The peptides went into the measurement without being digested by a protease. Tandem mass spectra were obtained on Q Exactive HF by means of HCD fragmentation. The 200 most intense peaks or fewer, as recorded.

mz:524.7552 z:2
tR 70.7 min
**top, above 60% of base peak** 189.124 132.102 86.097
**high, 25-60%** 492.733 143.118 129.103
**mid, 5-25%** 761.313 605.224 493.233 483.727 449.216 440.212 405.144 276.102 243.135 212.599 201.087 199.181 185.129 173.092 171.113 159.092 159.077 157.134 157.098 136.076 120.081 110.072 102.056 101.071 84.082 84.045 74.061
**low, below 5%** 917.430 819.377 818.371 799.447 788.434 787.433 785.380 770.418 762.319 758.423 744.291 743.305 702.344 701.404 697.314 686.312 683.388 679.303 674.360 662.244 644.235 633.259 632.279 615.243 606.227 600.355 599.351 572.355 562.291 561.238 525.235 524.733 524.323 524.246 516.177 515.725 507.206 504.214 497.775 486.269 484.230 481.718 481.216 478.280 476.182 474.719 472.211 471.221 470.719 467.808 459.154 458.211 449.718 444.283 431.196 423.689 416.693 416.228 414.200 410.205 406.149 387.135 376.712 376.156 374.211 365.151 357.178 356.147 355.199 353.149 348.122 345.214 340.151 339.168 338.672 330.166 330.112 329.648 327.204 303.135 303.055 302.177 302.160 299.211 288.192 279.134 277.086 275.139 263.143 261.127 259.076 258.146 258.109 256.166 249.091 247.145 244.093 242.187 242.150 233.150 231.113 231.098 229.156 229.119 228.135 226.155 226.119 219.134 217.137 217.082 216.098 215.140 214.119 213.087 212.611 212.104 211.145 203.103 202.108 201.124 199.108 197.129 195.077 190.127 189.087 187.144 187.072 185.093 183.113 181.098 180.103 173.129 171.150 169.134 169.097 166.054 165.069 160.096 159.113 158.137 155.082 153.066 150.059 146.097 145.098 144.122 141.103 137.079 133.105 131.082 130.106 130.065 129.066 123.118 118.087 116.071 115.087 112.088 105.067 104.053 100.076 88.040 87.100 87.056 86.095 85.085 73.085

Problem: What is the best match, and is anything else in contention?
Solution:
1. AEM[+15.9949]QEVGVGL (prob. 99%)

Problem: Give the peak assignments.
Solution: 132.10 y1 | 189.12 y2 | 288.19 y3 | 345.21 y4 | 444.28 y5 | 201.09 b2 | 348.12 b3 | 476.18 b4 | 605.22 b5 | 761.31 b7 | 171.11 y2-H2O | 327.20 y4-H2O | 330.11 b3-H2O | 459.15 b4-NH3 | 697.31 b7-CH4SO | 743.31 b7-H2O | 744.29 b7-NH3 | 173.09 a2 | 214.12 internal-GVG | 256.17 internal-VGV | 339.17 internal-QEV-H2O | 357.18 internal-QEV | 387.14 internal-EM[+15.9949]Q-H2O | 405.14 internal-EM[+15.9949]Q | 414.20 internal-QEVG | 504.21 internal-M[+15.9949]QEV | 84.05 imm. E-H2O | 86.10 imm. L/I | 101.07 imm. Q | 102.06 imm. E | 104.05 imm. M | 87.10 imm. L/I 13C | 133.11 y1 13C | 190.13 y2 13C | 406.15 internal-EM[+15.9949]Q 13C | 606.23 b5 13C | 762.32 b7 13C

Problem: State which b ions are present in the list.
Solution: b2, b3, b4, b5 and b7.

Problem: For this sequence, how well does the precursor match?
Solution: The calculated m/z equals 524.7526; accordingly, the error equals +4.9 ppm.